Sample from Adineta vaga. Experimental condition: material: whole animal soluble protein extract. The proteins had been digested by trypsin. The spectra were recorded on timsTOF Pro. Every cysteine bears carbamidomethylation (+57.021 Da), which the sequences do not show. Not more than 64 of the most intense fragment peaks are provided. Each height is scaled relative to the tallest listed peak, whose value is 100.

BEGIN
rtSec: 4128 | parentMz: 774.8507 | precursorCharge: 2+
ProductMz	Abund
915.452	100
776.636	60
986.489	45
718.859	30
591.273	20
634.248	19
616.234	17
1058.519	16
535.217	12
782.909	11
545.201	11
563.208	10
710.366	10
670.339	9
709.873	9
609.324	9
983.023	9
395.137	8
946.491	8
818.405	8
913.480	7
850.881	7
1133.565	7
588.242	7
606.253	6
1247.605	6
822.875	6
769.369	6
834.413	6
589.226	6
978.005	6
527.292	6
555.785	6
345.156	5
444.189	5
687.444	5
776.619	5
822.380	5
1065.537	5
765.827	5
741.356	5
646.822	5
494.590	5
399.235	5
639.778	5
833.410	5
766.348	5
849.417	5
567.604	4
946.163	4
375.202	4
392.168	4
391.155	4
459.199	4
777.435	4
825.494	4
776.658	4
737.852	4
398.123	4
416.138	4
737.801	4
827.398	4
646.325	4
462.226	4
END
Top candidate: GDEGGFAPNIESAER
Confidence: 99%
Mods: none
Intensity explained: 44%
Bond coverage: 8 of 14
Precursor neutral mass: 1547.687 Da
Specificity: one end was not made by the enzyme
Fragment ions: 375.202 is y3; 398.123 is b5-H2O; 416.138 is b5; 462.226 is y4; 535.217 is a6; 545.201 is b6-H2O; 563.208 is b6; 591.273 is y5; 606.253 is a7; 616.234 is b7-H2O; 634.248 is b7; 766.348 is precursor-NH3^2+; 818.405 is y7; 915.452 is y8; 986.489 is y9; 1133.565 is y10; 1247.605 is y12